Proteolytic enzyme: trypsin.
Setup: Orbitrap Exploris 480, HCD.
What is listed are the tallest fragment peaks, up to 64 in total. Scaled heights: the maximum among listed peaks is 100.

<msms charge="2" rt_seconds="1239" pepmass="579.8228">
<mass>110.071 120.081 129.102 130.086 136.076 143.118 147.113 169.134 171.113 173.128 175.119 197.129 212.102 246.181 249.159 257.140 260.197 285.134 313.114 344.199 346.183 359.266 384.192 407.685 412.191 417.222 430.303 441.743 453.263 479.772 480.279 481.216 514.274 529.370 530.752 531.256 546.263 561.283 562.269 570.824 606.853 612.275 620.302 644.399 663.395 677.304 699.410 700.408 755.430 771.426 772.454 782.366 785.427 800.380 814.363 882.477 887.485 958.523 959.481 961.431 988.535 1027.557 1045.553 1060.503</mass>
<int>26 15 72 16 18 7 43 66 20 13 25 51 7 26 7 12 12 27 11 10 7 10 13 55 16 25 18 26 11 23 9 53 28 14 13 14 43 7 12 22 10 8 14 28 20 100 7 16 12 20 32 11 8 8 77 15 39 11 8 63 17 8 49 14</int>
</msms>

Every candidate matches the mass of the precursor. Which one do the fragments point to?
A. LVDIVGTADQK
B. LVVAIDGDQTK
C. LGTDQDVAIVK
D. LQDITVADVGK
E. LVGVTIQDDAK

(C)
Looking at matched b and y ions, we get 2 for A, 2 for B, 12 for C, 2 for D and 2 for E.

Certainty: 99%
Peak annotations:
129.102 → y1-H2O
130.086 → y1-NH3
143.118 → a2
147.113 → y1
171.113 → b2
246.181 → y2
359.266 → y3
430.303 → y4
514.274 → y10-H2O++
529.370 → y5
644.399 → y6
755.430 → y7-NH3
772.454 → y7
782.366 → b8-H2O
800.380 → b8
887.485 → y8
988.535 → y9
1045.553 → y10